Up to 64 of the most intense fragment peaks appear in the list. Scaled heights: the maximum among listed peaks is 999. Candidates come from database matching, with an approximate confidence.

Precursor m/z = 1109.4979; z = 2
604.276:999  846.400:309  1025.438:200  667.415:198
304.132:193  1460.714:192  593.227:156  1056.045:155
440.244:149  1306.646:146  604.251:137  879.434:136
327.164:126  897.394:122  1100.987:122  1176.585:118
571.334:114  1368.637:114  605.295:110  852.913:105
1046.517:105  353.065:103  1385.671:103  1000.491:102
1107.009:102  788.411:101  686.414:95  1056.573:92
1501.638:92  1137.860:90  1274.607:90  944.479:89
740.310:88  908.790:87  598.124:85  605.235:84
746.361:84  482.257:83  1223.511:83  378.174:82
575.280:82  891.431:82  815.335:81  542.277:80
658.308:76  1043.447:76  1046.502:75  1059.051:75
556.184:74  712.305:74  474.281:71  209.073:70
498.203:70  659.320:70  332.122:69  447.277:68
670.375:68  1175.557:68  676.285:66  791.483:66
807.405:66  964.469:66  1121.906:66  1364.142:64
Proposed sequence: (+57.02)-EYFGGFGEVESIELPMDNK
Confidence: doubtful, 30%
Precursor neutral mass: 2216.981 Da
Peak annotations:
y5: 604.276
y7: 846.400
y9: 1046.517
y10: 1175.557
b7: 815.335
b9: 1043.447
b13: 1501.638
y12-H2O: 1385.671
b2-H2O: 332.122
b5-H2O: 593.227
b6-H2O: 740.310
b9-H2O: 1025.438
precursor-NH3++: 1100.987

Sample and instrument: The analysed material came from Homo sapiens. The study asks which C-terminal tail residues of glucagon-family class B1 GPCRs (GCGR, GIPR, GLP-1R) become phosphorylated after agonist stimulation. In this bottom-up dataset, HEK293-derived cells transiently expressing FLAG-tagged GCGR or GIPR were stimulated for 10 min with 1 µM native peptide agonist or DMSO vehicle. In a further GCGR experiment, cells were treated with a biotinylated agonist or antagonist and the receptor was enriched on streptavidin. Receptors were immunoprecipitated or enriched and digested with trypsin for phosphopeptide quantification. Conditions of this sample: strain: FreeStyle 293-F; material: cells; treatment: biotinylated GCGR antagonist; dose: 1 µM; time: 10 min. Protease for the digest: trypsin.